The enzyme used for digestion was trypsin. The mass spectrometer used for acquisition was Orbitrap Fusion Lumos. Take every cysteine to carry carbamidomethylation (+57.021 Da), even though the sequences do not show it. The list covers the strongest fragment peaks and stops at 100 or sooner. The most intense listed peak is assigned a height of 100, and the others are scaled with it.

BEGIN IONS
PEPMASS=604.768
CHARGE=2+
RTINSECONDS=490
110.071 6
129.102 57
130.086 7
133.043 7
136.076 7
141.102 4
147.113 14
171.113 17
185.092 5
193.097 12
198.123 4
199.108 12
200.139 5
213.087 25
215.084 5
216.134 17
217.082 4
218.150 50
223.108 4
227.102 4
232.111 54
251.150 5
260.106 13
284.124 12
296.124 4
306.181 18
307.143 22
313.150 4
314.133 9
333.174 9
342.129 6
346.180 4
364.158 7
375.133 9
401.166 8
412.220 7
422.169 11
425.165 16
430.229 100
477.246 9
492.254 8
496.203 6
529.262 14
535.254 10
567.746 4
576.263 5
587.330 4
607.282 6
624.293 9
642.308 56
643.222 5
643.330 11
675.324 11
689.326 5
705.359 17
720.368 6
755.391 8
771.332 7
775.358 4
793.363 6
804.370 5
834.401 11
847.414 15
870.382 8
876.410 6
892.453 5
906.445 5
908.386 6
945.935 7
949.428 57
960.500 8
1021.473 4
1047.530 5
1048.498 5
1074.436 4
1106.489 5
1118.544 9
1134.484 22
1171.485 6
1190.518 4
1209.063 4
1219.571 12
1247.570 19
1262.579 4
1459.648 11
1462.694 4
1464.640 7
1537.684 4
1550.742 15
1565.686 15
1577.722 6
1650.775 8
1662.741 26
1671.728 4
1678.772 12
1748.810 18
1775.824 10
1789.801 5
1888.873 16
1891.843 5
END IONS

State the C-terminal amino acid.
Lysine (K)

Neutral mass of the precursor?
First m/z − 1.00728, then × 2: 1207.521 Da.

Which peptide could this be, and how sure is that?
CVDEGLLDCK, probability 0.99

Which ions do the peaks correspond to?
  147.11 y1
  307.14 y2
  422.17 y3
  535.25 y4
  705.36 y6
  834.40 y7
  949.43 y8
  1048.50 y9
  260.11 b2
  375.13 b3
  129.10 y1-18
  130.09 y1-17
  133.04 a1
  232.11 a2

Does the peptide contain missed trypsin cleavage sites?
The peptide contains none.